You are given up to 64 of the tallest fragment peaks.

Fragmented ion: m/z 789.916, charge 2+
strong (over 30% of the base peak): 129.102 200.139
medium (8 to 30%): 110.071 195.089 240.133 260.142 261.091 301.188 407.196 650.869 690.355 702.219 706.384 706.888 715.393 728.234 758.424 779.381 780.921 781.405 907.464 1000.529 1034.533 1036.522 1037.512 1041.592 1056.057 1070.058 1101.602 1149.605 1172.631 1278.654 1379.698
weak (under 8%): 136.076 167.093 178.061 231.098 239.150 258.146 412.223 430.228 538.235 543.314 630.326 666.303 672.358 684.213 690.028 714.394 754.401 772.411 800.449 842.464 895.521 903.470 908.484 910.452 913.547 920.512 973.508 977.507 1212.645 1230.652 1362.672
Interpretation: AKTEIEKLQMKEM, 0.99
PTMs: none; Formula: C67H119N17O22S2; Calculated monoisotopic mass: 1577.8157 Da; Explained intensity: 53%; Bond coverage: 12 of 12; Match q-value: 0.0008; Organism: Homo sapiens; Precursor neutral mass: 1577.817 Da; Order not shown by the fragments: none
Peaks accounted for: 200.139 = b2, 231.098 = internal-TE, 240.133 = internal-EK-H2O, 258.146 = internal-EK, 260.142 = internal-MK, 261.091 = y2-H2O, 301.188 = b3, 407.196 = y3, 412.223 = b4-H2O, 430.228 = b4, 538.235 = y4, 543.314 = b5, 650.869 = b11(2+), 666.303 = y5, 672.358 = b6, 690.355 = y11(2+), 706.384 = b12-H2O(2+), 706.888 = b12-NH3(2+), 715.393 = b12(2+), 754.401 = y12(2+), 779.381 = y6, 780.921 = parent-H2O(2+), 781.405 = parent-NH3(2+), 800.449 = b7, 895.521 = b8-H2O, 907.464 = y7, 913.547 = b8, 1036.522 = y8, 1041.592 = b9, 1149.605 = y9, 1172.631 = b10, 1278.654 = y10, 1362.672 = y11-NH3, 1379.698 = y11

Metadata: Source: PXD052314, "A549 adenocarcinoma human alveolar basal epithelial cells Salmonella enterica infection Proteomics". Species in the dataset: Escherichia coli and Homo sapiens. Experimental condition: strain: A549; material: cells. No enzymatic digestion preceded the measurement of these peptides. Instrument: Orbitrap Exploris 480, HCD.